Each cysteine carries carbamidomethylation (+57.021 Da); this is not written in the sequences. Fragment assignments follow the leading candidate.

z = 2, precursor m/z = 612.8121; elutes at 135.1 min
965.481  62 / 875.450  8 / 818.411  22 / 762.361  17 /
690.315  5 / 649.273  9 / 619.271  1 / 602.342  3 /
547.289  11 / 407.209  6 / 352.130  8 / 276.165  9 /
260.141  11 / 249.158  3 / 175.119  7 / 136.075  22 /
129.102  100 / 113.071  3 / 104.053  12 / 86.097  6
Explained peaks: 175.119 (y1) | 602.342 (y4) | 818.411 (y6) | 965.481 (y7) | 547.289 (y8²⁺) | 260.141 (b2) | 407.209 (b3) | 86.097 (Imm-L/I) | 104.053 (Imm-M)
Sequence: MKFSEQWLR [0.99]
Molecular formula: C56H85N15O14S
Mass error: -2.0 ppm
Matched intensity: 43%
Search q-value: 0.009
Protein match: Phenylalanine--tRNA ligase beta subunit (pheT, Q88K22)
Species: Pseudomonas putida
Measured neutral mass: 1223.610 Da
Stretches of unproven order: S4-E5, Q6-L8

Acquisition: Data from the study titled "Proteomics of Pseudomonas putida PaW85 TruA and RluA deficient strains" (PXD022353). The sample was prepared from Pseudomonas putida KT2440. Conditions of this sample: strain: PaW85 (KT2440 isogenic); material: whole cells; genotype: rluA deletion; medium: M9 glucose + casamino acids; time: mid-log phase. The proteins had been digested by trypsin. Recorded on LTQ Orbitrap XL.